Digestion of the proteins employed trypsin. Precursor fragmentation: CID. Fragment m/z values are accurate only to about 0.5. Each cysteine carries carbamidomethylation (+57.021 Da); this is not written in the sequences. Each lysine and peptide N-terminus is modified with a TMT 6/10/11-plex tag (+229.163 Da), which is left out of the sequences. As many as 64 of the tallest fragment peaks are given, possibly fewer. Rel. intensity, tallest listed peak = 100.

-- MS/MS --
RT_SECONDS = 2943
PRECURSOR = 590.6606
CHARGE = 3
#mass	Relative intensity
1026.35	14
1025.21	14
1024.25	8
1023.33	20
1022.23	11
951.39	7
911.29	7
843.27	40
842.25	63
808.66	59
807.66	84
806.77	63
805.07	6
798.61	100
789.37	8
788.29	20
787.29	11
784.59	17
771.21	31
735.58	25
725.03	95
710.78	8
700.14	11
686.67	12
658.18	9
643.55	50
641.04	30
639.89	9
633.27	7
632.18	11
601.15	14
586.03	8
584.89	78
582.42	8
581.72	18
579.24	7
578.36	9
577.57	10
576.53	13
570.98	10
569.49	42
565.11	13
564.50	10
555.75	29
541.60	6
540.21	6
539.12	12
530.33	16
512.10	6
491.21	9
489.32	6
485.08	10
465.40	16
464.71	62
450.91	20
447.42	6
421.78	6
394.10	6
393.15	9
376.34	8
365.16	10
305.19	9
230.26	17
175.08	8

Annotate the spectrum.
[(175.08, "y1 +R"), (485.08, "y3 +YF"), (632.18, "y4 +F"), (842.25, "y6 +PL"), (421.78, "y6(2+)"), (700.14, "y12(2+)"), (735.58, "y13(2+) +A"), (530.33, "b4"), (601.15, "b5 +A"), (658.18, "b6 +G"), (464.71, "b8(2+) +NR"), (569.49, "b10(2+) +PL"), (643.55, "b11(2+) +F"), (725.03, "b12(2+) +Y"), (798.61, "b13(2+) +F"), (512.10, "b4-H2O"), (911.29, "b8-NH3"), (843.27, "y6+i")]

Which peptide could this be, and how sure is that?
AASAAGNRPLFYFR (prob. 0.99)

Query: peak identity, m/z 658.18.
For m/z 658.18, the assignment is b6: the first 6 residues (AASAAG), charge 1+.

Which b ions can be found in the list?
b4, b5, b6, b8, b10, b11, b12 and b13.